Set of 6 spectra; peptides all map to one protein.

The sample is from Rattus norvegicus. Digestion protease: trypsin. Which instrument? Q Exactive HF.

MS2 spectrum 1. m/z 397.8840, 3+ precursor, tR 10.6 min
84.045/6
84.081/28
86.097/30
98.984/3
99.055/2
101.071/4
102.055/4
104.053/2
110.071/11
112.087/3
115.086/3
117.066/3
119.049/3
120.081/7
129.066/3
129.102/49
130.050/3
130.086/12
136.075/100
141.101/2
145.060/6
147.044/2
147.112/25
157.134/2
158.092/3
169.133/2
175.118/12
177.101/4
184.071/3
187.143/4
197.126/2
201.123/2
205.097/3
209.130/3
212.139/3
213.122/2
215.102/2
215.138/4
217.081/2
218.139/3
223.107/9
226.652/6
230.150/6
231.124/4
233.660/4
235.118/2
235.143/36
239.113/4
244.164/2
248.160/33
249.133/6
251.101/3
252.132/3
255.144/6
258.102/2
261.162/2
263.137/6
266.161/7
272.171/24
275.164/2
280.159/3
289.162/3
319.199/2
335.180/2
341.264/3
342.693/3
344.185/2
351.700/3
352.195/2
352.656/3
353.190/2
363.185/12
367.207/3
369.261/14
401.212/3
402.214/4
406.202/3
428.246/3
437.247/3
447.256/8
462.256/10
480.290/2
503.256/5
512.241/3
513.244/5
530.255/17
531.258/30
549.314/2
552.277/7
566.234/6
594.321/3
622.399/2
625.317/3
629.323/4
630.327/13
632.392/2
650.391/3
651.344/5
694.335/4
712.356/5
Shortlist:
1) KHTLSYVDTK, probability 0.99
Fragment annotation: 84.08 (K-NH3 immonium), 86.10 (L/I immonium), 110.07 (H immonium), 129.10 (y1-H2O), 130.09 (y1-NH3), 136.08 (Y immonium), 147.11 (y1), 230.15 (y2-H2O), 248.16 (y2), 249.13 (b2-NH3), 266.16 (b2), 352.20 (int(HTL)), 363.19 (y3), 367.21 (b3), 462.26 (y4), 480.29 (b4), 549.31 (b5-H2O), 625.32 (y5), 694.34 (y6-H2O), 712.36 (y6)

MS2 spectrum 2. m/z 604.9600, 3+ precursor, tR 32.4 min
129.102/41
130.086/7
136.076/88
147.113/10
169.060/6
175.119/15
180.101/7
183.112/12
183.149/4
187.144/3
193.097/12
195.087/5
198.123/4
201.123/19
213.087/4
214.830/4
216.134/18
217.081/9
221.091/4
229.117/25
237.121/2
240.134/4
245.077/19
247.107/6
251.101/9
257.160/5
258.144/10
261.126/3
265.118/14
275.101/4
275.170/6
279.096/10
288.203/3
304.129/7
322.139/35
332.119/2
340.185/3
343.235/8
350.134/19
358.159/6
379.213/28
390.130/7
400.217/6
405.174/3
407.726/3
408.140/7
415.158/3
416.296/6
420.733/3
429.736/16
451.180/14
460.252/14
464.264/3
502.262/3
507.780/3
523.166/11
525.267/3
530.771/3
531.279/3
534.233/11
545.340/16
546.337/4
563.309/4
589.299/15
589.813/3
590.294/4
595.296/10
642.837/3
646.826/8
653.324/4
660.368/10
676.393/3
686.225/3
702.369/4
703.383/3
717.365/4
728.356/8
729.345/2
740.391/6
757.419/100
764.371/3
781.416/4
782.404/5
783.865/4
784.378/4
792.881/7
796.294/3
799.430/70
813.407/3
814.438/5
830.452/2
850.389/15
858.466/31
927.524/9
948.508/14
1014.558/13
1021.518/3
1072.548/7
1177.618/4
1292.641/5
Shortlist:
1) IDEYDYSKPIEGQQK, probability 0.99
Fragment annotation: 129.10 (y1-H2O), 130.09 (y1-NH3), 136.08 (Y immonium), 147.11 (y1), 201.12 (a2), 229.12 (b2), 257.16 (y2-H2O), 258.14 (y2-NH3), 275.17 (y2), 340.19 (int(PIE)), 358.16 (b3), 390.13 (int(DEY-H2O)), 400.22 (y7^2+), 408.14 (int(DEY)), 460.25 (y4), 464.26 (y8^2+), 507.78 (y9^2+), 523.17 (int(DEYD)), 525.27 (int(PIEGQ)), 589.30 (y5), 646.83 (y11^2+), 653.32 (int(PIEGQQ)), 702.37 (y6), 728.36 (y12^2+), 781.42 (y7-H2O), 782.40 (y7-NH3), 783.87 (y13-H2O^2+), 792.88 (y13^2+), 799.43 (y7), 850.39 (y14^2+), 927.52 (y8), 1014.56 (y9), 1177.62 (y10), 1292.64 (y11)

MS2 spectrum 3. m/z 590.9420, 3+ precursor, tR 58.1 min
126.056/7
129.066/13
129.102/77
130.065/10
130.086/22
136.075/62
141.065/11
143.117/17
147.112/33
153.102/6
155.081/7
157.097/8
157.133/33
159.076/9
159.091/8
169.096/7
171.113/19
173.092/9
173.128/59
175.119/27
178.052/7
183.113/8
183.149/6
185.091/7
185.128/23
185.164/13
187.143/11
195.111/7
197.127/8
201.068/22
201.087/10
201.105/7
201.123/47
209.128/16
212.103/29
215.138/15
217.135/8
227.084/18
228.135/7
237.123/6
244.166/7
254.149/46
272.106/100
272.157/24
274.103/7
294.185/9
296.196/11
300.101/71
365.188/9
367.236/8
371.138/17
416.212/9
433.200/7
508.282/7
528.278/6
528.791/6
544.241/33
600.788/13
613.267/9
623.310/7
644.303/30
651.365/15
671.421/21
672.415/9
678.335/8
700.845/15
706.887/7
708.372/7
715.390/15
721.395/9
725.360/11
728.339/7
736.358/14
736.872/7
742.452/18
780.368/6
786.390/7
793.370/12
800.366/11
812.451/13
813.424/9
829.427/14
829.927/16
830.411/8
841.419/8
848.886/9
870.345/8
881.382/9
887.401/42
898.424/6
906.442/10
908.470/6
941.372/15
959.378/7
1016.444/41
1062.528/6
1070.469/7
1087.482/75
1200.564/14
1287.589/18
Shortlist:
1) AC[Nethylmaleimide]ALSIAESC[Nethylmaleimide]RPGDK, probability 0.99
Fragment annotation: 129.10 (y1-H2O), 130.09 (y1-NH3), 147.11 (y1), 254.15 (int(ALS-H2O)), 272.11 (a2), 272.16 (int(ALS)), 300.10 (b2), 371.14 (b3), 416.21 (y4), 544.24 (y9^2+), 600.79 (y10^2+), 644.30 (y11^2+), 700.85 (y12^2+), 736.36 (y13^2+), 800.37 (y6), 887.40 (y7), 1016.44 (y8), 1087.48 (y9), 1200.56 (y10), 1287.59 (y11)

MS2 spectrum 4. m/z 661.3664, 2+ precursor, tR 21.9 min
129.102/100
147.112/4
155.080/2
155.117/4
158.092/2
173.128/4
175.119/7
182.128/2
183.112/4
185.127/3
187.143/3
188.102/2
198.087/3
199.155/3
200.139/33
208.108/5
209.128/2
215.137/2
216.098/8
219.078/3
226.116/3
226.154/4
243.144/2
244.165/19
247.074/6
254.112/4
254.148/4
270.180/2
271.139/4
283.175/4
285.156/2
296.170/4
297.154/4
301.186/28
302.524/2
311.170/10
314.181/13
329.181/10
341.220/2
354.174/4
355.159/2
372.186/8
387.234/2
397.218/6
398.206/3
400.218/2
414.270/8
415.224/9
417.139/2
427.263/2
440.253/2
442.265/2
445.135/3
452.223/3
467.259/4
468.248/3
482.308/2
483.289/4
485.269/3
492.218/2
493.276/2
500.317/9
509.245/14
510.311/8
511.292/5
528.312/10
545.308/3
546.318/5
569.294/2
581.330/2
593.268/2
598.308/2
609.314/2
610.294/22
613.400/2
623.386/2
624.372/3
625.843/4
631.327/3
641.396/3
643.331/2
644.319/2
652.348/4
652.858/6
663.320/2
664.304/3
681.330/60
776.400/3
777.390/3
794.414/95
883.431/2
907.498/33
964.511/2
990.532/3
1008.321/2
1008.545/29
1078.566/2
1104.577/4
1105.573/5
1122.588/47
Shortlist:
1) AKNTIIATGGYGR, probability 0.99
Fragment annotation: 158.09 (y1-NH3), 175.12 (y1), 182.13 (b2-H2O), 183.11 (b2-NH3), 185.13 (int(IA)), 187.14 (int(TI-CO)), 188.10 (int(NT-CO)), 198.09 (int(NT-H2O)), 200.14 (b2), 215.14 (int(TI)), 216.10 (int(NT)), 243.14 (int(KN)), 296.17 (b3-H2O), 297.15 (b3-NH3), 311.17 (int(NTI-H2O)), 314.18 (b3), 329.18 (int(NTI)), 397.22 (b4-H2O), 398.21 (b4-NH3), 442.27 (int(NTII)), 452.22 (y4), 492.22 (y5-NH3), 500.32 (a5), 509.25 (y5), 528.31 (b5), 593.27 (y6-NH3), 610.29 (y6), 613.40 (a6), 623.39 (b6-H2O), 624.37 (b6-NH3), 625.84 (y12^2+), 641.40 (b6), 663.32 (y7-H2O), 664.30 (y7-NH3), 681.33 (y7), 776.40 (y8-H2O), 777.39 (y8-NH3), 794.41 (y8), 907.50 (y9), 990.53 (y10-H2O), 1008.55 (y10), 1104.58 (y11-H2O), 1105.57 (y11-H2O 13C), 1122.59 (y11)

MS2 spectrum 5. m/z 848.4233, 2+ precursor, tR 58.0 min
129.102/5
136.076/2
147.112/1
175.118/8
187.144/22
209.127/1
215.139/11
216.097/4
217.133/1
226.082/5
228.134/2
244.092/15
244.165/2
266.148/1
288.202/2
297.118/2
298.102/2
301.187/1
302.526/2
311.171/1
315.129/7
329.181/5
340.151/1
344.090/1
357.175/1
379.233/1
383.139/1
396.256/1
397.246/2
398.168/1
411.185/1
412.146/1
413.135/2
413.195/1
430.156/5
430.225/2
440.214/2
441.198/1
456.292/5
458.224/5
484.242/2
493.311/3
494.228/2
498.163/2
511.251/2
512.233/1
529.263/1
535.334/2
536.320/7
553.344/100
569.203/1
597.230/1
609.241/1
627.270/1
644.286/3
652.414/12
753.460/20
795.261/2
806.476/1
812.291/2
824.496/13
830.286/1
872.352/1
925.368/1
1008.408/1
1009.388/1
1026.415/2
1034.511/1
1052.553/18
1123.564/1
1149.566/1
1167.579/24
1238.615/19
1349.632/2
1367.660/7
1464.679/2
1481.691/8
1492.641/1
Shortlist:
1) TLNEADC[Nethylmaleimide]ATVPPAIR, probability 0.99
Fragment annotation: 175.12 (y1), 187.14 (a2), 215.14 (b2), 216.10 (int(NE-CO)), 226.08 (int(NE-H2O)), 228.13 (int(LN)), 244.09 (int(NE)), 266.15 (int(PPA)), 288.20 (y2), 297.12 (int(NEA-H2O)), 301.19 (a3), 311.17 (b3-H2O), 315.13 (int(NEA)), 329.18 (b3), 344.09 (int(DC[Nethylmaleimide])), 357.18 (int(LNE)), 379.23 (int(PPAI)), 430.16 (int(NEAD)), 440.21 (b4-H2O), 441.20 (b4-NH3), 456.29 (y4), 458.22 (b4), 511.25 (b5-H2O), 512.23 (b5-NH3), 529.26 (b5), 536.32 (y5-NH3), 553.34 (y5), 644.29 (b6), 652.41 (y6), 753.46 (y7), 824.50 (y8), 925.37 (b8-H2O), 1026.42 (b9-H2O), 1052.55 (y9), 1149.57 (y10-H2O), 1167.58 (y10), 1238.62 (y11), 1367.66 (y12), 1464.68 (y13-NH3), 1481.69 (y13)

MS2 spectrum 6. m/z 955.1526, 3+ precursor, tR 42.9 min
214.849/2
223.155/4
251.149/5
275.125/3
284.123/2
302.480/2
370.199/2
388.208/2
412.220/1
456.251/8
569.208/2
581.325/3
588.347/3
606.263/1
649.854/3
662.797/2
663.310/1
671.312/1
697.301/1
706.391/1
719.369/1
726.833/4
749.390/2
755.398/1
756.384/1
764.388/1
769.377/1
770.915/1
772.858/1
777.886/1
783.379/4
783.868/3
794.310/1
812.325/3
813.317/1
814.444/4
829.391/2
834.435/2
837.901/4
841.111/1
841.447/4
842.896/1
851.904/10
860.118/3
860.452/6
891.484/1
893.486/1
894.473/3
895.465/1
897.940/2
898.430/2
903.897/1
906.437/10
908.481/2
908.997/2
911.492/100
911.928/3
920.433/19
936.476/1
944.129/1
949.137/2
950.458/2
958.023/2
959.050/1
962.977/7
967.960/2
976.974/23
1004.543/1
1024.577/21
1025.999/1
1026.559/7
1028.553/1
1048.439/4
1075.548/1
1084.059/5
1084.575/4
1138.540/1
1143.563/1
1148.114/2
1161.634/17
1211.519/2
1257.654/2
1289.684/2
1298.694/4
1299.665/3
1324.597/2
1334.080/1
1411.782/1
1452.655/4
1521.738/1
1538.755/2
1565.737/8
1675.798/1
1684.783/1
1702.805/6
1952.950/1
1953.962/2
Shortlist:
1) GC[Nethylmaleimide]GPEKDHVYLQLHHLPPEQLATR, probability 0.99
Fragment annotation: 223.16 (int(LH-CO)), 251.15 (int(LH)), 275.13 (int(HH)), 284.12 (int(GPE)), 388.21 (int(LHH)), 412.22 (int(GPEK)), 456.25 (y8^2+), 569.21 (b5), 581.33 (y10^2+), 588.35 (y5), 606.26 (b10^2+), 649.85 (y11^2+), 662.80 (b11^2+), 697.30 (b6), 706.39 (y12^2+), 726.83 (b12^2+), 783.38 (b13^2+), 794.31 (b7-H2O), 812.33 (b7), 814.44 (y7), 841.11 (y21^3+), 841.45 (y21^3+ 13C), 842.90 (b14-H2O^2+), 851.90 (b14^2+), 860.12 (y22^3+), 860.45 (y22^3+ 13C), 893.49 (y8-H2O), 894.47 (y8-NH3), 908.48 (y15^2+), 911.49 (y8), 911.93 (b15-NH3^2+), 920.43 (b15^2+), 949.14 (prec-H2O^3+), 958.02 (y16^2+), 967.96 (b16-H2O^2+), 976.97 (b16^2+), 1024.58 (y9), 1026.56 (y17^2+), 1048.44 (b9), 1075.55 (y18-NH3^2+), 1084.06 (y18^2+), 1138.54 (b19^2+), 1148.11 (y19^2+), 1161.63 (y10), 1211.52 (b10), 1289.68 (y22^2+), 1298.69 (y11), 1324.60 (b11), 1411.78 (y12), 1452.66 (b12), 1565.74 (b13), 1684.78 (b14-H2O), 1702.81 (b14), 1952.95 (b16), 1953.96 (b16 13C)

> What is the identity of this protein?
Succinate dehydrogenase [ubiquinone] flavoprotein subunit, mitochondrial (Sdha, Q920L2).

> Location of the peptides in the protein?
AKNTIIATGGYGR (241-253), GCGPEKDHVYLQLHHLPPEQLATR (348-371), ACALSIAESCRPGDK (458-472), IDEYDYSKPIEGQQK (593-607), KHTLSYVDTK (616-625), TLNEADCATVPPAIR (640-654).

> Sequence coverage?
14% of the sequence (92 out of 656 residues).